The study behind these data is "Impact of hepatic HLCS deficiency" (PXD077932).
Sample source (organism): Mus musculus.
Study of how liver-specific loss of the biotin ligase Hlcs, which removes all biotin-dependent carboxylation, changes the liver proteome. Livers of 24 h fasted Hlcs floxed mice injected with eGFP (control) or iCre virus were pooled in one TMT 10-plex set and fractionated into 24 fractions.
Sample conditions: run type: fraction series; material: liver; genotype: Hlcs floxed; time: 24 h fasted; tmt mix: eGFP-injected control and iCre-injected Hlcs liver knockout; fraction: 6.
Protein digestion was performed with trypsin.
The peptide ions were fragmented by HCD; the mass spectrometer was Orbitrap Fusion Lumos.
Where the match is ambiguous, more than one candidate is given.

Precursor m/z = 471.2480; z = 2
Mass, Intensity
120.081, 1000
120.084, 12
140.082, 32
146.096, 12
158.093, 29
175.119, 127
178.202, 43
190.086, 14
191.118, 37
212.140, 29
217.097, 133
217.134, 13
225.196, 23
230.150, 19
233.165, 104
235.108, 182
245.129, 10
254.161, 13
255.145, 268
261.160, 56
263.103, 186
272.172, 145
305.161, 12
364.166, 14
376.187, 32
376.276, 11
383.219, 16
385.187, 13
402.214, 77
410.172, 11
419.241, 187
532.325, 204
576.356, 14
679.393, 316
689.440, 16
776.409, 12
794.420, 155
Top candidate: FDFLFPR
Posterior probability: 99%
Modified residues: none | Mass error: +0.8 ppm | Explained intensity: 87% | Precursor neutral mass: 940.481 Da | Order not shown by the fragments: none
Peaks accounted for: 120.081 -> imm F, 158.093 -> y1-NH3, 175.119 -> y1, 217.134 -> int. FP-CO, 233.165 -> int. FL-CO, 235.108 -> a2, 245.129 -> int. FP, 254.161 -> y2-H2O, 255.145 -> y2-NH3, 261.160 -> int. FL, 263.103 -> b2, 272.172 -> y2, 376.187 -> int. DFL, 402.214 -> y3-NH3, 410.172 -> b3, 419.241 -> y3, 532.325 -> y4, 679.393 -> y5, 776.409 -> y6-H2O, 794.420 -> y6